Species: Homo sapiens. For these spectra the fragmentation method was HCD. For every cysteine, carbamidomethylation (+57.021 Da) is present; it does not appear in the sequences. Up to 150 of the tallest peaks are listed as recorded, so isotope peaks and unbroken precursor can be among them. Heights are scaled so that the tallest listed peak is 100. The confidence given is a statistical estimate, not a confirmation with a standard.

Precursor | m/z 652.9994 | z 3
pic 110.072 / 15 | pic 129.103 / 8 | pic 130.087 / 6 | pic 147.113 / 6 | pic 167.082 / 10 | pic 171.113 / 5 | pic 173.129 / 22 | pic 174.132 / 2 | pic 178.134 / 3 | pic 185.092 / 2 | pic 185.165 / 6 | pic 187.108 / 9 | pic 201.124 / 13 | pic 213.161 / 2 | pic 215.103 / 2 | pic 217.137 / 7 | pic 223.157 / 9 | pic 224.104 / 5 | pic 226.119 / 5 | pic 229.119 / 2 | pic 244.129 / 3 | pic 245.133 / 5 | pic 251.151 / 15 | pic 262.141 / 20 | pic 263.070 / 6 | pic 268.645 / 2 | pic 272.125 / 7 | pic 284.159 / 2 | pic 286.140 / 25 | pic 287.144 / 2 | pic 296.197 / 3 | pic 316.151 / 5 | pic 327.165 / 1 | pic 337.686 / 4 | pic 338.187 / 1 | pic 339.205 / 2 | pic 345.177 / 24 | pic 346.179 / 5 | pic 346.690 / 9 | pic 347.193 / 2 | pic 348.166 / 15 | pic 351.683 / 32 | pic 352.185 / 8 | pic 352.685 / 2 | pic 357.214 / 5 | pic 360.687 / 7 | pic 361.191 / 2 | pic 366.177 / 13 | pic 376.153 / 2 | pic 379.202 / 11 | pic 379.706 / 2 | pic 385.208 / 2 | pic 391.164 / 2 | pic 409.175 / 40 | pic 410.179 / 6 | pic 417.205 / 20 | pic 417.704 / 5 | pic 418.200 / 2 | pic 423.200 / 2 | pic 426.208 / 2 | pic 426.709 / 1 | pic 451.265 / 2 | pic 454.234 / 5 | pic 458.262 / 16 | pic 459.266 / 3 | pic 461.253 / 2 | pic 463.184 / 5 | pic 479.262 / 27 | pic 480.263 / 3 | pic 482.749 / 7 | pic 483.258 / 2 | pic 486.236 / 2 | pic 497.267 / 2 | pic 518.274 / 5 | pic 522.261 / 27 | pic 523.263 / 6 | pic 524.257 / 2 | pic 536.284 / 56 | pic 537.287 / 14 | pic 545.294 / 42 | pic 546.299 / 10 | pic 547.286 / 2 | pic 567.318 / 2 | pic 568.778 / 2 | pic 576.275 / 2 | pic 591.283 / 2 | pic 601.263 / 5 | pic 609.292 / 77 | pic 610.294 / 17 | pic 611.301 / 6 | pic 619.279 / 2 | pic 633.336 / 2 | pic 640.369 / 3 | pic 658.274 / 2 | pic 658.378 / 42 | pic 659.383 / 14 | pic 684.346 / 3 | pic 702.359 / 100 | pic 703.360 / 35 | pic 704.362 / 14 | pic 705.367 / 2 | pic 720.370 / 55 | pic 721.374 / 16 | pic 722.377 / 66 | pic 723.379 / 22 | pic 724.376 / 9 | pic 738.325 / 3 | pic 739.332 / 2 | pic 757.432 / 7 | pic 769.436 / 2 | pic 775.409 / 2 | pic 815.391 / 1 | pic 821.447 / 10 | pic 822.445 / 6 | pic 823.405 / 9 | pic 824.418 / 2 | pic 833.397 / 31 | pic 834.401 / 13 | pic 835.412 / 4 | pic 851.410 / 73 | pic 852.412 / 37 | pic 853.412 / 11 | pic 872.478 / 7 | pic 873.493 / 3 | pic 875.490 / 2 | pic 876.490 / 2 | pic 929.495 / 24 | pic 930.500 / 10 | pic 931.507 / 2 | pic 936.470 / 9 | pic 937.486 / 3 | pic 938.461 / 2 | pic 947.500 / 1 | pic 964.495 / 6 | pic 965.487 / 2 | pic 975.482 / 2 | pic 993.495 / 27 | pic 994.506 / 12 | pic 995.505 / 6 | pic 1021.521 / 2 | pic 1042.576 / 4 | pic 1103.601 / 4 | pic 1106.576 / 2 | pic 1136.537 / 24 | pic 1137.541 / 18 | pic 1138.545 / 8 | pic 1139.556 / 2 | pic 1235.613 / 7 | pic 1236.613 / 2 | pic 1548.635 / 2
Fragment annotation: b(7)-H2O = 702.359; y(5) = 609.292; b(8) = 851.410; y(6) = 722.377; b(5) = 536.284; b(7) = 720.370; y(6)-CH4SO = 658.378; y(5)-CH4SO = 545.294; y(3) = 409.175; b(8) M+1 = 852.412; b(7)-H2O M+1 = 703.360; b(7)-H2O²⁺ = 351.683; b(8)-H2O = 833.397; b(4) = 479.262; y(9) = 993.495; y(4) = 522.261; int DLG = 286.140; y(3)-CH4SO = 345.177; b(11) = 1136.537; y(9)-CH4SO = 929.495; int LS-CO = 173.129; y(6) M+1 = 723.379; y(2) = 262.141; b(8)-H2O²⁺ = 417.205; b(11) M+1 = 1137.541; y(5) M+1 = 610.294; y(4)-CH4SO = 458.262; b(7) M+1 = 721.374; b(3)-H2O = 348.166; Imm-H = 110.072; b(2) = 251.151; y(6)-CH4SO M+1 = 659.383; b(5) M+1 = 537.287; b(7)-H2O M+2 = 704.362; int LS = 201.124; b(3) = 366.177; b(8)-H2O M+1 = 834.401; y(9) M+1 = 994.506; b(8) M+2 = 853.412; y(7) = 821.447; int PS-H2O = 167.082; y(9)-CH4SO M+1 = 930.500; y(5)-CH4SO M+1 = 546.299; int DV-CO = 187.108; y(8) = 936.470; a(2) = 223.157; y(6) M+2 = 724.376; y(1)-H2O = 129.103; b(7)-H2O²⁺ M+1 = 352.185; b(11) M+2 = 1138.545; b(7)²⁺ = 360.687; y(8)-CH4SO = 872.478; int GDV = 272.125; b(9)²⁺ = 482.749; int ML-CO = 217.137; b(12) = 1235.613; b(9) = 964.495; int M[+15.9949]D = 263.070; int VL-CO = 185.165; y(4) M+1 = 523.263; y(7) M+1 = 822.445; y(1)-NH3 = 130.087; y(1) = 147.113; y(5) M+2 = 611.301; y(3) M+1 = 410.179; y(9) M+2 = 995.505; b(8)-H2O²⁺ M+1 = 417.704; int PSMLGD = 601.263; int LG = 171.113; b(5)-H2O = 518.274; int ML = 245.133; y(3)-CH4SO M+1 = 346.179; int SIM[+15.9949]D = 463.184; y(10)-CH4SO = 1042.576; b(8)-H2O M+2 = 835.412; y(4)-CH4SO M+1 = 459.266; y(2)-H2O = 244.129; b(4) M+1 = 480.263; a(4) = 451.265; y(10) = 1106.576; b(12) M+1 = 1236.613; b(6) = 633.336; y(5)-H2O = 591.283; int IM[+15.9949]D = 376.153; y(9)-H2O = 975.482; int LGDV = 385.208; b(10) = 1021.521; y(3)-H2O = 391.164; int LS-CO M+1 = 174.132; b(4)-H2O = 461.253; b(7)-H2O²⁺ M+2 = 352.685; int PSMLG = 486.236; b(7)-H2O M+3 = 705.367; int DLG M+1 = 287.144; y(9)-CH4SO M+2 = 931.507; b(11) M+3 = 1139.556; b(8)²⁺ = 426.208; b(11)²⁺ = 568.778; int PS = 185.092; int DV = 215.103; int ID = 229.119; int VL = 213.161; b(5)²⁺ = 268.645; b(7)²⁺ M+1 = 361.191; b(8)²⁺ M+1 = 426.709
Possible identities:
- HIDLGPSMLGDVLSIM[+15.9949]DK: 0.99
Chemical formula: C84H141N21O28S2
Taxon: Homo sapiens
Precursor neutral mass: 1955.976 Da
Residues whose order the peaks leave open: H1-I2